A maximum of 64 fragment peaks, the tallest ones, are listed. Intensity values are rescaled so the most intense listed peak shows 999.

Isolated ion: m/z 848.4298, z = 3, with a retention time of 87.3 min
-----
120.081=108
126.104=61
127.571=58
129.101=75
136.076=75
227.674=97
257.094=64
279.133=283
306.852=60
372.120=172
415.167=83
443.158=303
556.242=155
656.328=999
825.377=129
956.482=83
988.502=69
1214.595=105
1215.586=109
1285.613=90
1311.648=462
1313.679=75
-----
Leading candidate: C[Pyro-carbamidomethyl]LDAISSLLYLPPEQQTDDLLR
Certainty: 40%
Competing matches: something unlisted (60%)
Explained peaks: imm Y at 136.076; b2 at 257.094; b3 at 372.120; b4 at 443.158; b5 at 556.242; y11++ at 656.328; b8-H2O at 825.377; y8 at 988.502; y10 at 1214.595; y11 at 1311.648

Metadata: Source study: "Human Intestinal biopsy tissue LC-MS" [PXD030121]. This one is from Homo sapiens. The sample: material: colon biopsy tissue; clinical group: severe ulcerative colitis; treatment: none (no infliximab history). enzyme=trypsin. Fragmentation: HCD; instrument: Orbitrap Exploris 480.